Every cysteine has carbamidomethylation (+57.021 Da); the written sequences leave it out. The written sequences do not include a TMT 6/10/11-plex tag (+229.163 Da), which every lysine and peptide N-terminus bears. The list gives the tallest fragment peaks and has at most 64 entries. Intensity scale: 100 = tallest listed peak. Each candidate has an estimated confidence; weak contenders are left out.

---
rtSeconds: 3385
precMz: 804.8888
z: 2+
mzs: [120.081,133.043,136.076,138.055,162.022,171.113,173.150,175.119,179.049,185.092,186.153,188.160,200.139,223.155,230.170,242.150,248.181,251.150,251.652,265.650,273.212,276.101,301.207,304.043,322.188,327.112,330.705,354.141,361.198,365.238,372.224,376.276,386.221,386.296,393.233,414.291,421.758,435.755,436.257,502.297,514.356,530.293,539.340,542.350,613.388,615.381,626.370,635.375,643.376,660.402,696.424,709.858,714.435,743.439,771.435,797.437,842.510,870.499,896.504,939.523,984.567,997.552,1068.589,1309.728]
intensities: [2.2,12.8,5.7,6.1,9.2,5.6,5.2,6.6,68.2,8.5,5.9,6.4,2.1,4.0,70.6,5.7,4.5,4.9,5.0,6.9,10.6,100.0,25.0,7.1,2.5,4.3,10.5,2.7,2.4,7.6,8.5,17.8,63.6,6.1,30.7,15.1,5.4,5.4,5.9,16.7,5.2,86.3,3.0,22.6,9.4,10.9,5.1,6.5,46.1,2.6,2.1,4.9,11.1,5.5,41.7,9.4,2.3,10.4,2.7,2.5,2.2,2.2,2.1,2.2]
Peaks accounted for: 179.05 = y_1 +C | 276.10 = y_2 +P | 393.23 = b_1 +Y | 530.29 = b_2 +H | 643.38 = b_3 +I | 771.44 = b_4 +Q | 870.50 = b_5 +V | 435.76 = b_5 2+ | 365.24 = a_1 | 502.30 = a_2 | 615.38 = a_3 | 743.44 = a_4 | 842.51 = a_5 | 223.16 = internal-HI-CO | 242.15 = internal-IQ | 251.15 = internal-HI | 133.04 = Imm-C(cam) | 136.08 = Imm-Y | 230.17 = whole tag | 436.26 = b_5 2+ iso1
Potential peptides: {"YHIQVCTTTPC": "secure"}
Mods: only the fixed ones | Elemental formula: C66[13C]4H110N17[15N]O21S2 | Calculated mass: 1607.7639 Da | Error: -0.5 ppm | Matched intensity: 61% | From protein: NADH dehydrogenase [ubiquinone] flavoprotein 2, mitochondrial (Ndufv2, Q9D6J6) | Cleavage: one end was not made by the enzyme | Order taken from the database: C6-T9

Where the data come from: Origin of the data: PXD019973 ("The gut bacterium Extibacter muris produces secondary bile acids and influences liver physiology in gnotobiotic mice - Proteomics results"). In terms of species, the sample is from Mus musculus. Recorded for this sample: material: liver. The proteins were cleaved with trypsin. MS/MS acquired on Q Exactive HF.